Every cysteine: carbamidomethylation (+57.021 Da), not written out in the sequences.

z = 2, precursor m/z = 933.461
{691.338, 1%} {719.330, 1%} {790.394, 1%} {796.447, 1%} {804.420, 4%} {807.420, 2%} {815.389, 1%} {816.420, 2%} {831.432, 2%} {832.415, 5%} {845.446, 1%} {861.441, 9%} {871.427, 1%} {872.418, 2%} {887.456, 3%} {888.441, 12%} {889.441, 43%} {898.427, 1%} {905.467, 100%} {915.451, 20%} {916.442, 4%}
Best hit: no confident match
Precursor neutral mass: 1864.907 Da

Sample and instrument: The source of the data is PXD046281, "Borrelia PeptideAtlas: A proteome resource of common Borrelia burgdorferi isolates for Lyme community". Material from Borreliella burgdorferi was analysed. Experimental condition: run type: fraction series; strain: B31-5A4; extract: total proteome, high pH reversed-phase fractionation; fraction: fraction 5.